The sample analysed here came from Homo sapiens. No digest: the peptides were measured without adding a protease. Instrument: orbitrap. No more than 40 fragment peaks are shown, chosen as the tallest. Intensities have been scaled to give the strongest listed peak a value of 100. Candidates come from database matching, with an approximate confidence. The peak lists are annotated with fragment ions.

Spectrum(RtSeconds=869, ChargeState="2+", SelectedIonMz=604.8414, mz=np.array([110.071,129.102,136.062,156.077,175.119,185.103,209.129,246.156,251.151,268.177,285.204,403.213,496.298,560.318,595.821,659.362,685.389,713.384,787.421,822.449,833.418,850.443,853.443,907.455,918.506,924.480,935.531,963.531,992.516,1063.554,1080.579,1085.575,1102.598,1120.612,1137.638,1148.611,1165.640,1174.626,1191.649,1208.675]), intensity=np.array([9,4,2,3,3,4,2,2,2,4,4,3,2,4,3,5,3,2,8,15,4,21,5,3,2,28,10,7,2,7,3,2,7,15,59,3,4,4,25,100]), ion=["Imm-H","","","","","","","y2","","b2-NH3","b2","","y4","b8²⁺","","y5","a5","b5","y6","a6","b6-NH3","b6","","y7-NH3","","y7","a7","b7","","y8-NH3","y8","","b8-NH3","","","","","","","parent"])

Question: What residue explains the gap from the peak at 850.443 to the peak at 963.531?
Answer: The spacing comes out at 113.088. That corresponds to leucine or isoleucine (L/I), residue mass 113.084.

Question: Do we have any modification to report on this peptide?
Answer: No, there is none to report.

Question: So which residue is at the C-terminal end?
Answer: The residue is alanine (A).

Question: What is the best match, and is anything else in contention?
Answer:
- KRHQYHIRA [confident, 99%]